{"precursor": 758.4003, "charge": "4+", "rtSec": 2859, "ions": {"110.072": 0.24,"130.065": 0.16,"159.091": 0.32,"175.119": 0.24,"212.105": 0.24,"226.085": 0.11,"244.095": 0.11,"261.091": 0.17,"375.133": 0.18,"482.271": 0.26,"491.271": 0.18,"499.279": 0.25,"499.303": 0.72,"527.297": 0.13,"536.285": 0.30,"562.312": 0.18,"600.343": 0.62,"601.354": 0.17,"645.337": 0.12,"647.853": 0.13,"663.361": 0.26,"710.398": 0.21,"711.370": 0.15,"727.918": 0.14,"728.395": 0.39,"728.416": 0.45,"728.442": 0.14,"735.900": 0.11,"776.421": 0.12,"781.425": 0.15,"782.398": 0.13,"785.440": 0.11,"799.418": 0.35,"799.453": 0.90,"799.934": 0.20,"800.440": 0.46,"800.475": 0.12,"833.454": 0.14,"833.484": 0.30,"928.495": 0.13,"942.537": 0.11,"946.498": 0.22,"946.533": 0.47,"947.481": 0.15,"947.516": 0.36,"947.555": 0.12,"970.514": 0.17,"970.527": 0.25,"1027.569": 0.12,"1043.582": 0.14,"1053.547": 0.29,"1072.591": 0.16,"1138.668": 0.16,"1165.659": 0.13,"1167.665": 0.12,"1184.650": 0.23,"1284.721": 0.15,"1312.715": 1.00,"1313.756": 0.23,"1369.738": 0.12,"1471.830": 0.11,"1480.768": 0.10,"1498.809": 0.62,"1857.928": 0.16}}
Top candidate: (itraq8)-GEATIGHTLQWVMENLFAQTPNLR
Chance of being right: 0.99
Other possibilities: none
Monoisotopic mass: 3029.5700 Da
Precursor mass error: +0.7 ppm
Intensity explained: 58%
Protein: VWFA domain-containing protein (COL6A6, A0ABI7ZNB0)
Location: 2049-2072
Protein's organism: Felis catus
Order not fixed by the main ion series: G1-E2, I5-G6, V12-E14, N15-L16, P21-L23
Peak identities:
- 175.12: y1+
- 499.30: y4+
- 600.34: y5+
- 728.40: y6+
- 799.45: y7+
- 946.50: y8+
- 491.27: b2+
- 562.31: b3+
- 663.36: b4+
- 833.45: b6+
- 970.53: b7+
- 536.29: b8++
- 1184.65: b9+
- 1312.72: b10+
- 1498.81: b11+
- 1857.93: b14+
- 482.27: y4-NH3+
- 710.40: y6-H2O+
- 711.37: y6-NH3+
- 781.43: y7-H2O+
- 928.50: y8-H2O+
- 1053.55: b8-H2O+
- 647.85: b10-H2O++
- 1480.77: b11-H2O+
- 1284.72: a10+
- 261.09: int. ME
- 375.13: int. MEN
- 527.30: int. LQWV
- 110.07: immonium H
- 159.09: immonium W

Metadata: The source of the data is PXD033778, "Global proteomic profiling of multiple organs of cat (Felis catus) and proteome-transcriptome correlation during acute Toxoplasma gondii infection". Sample from Felis catus. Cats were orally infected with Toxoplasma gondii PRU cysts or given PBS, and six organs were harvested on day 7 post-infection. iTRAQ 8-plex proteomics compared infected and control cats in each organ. Experimental condition: time: 7 days post-infection. The proteins had been digested by trypsin. Acquisition instrument: TripleTOF 5600.